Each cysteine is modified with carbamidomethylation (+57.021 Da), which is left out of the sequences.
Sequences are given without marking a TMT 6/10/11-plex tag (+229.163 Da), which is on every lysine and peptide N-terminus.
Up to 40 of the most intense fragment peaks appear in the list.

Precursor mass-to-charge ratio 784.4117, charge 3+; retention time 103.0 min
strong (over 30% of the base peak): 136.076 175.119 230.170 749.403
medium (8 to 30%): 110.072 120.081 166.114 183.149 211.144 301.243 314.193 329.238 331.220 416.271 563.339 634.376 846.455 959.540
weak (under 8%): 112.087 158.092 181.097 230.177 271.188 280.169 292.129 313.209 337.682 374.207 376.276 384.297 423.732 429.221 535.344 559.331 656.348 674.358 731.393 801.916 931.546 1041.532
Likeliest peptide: VSFADPIYQAGLADDIDRR (prob. 0.99)
Modified residues: only the fixed ones | Elemental formula: C101[13C]4H164N27[15N]O33 | Monoisotopic mass: 2350.2120 Da | Explained intensity: 90% | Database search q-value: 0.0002 | Protein: Telomere-associated protein RIF1 (RIF1, Q5UIP0) | Protein positions: 2204-2222 | Precursor neutral mass: 2350.213 Da | Order not shown by the fragments: Y8-D14, I16-D17
Ions assigned: 175.12 y(1) +R, 331.22 y(2) +R, 166.11 y(2)^2, 559.33 y(4) +ID, 280.17 y(4)^2, 674.36 y(5) +D, 337.68 y(5)^2, 801.92 y(14)^2, 329.24 b(1) +V, 416.27 b(2) +S, 563.34 b(3) +F, 634.38 b(4) +A, 749.40 b(5) +D, 846.46 b(6) +P, 959.54 b(7) +I, 158.09 y(1)-17, 313.21 y(2)-18, 314.19 y(2)-17, 429.22 y(3)-17, 656.35 y(5)-18, 731.39 b(5)-18, 301.24 a(1), 535.34 a(3), 931.55 a(7), 183.15 int(PI-28), 211.14 int(PI), 292.13 int(YQ), 374.21 int(PIY), 112.09 Imm-R-17, 120.08 Imm-F, 136.08 Imm-Y, 230.17 intact tag

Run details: Derived from Homo sapiens. Experimental condition: run type: fraction series; material: cells; fraction: 4. Protease for the digest: trypsin. The spectra come from Q Exactive HF, and fragmentation was by HCD.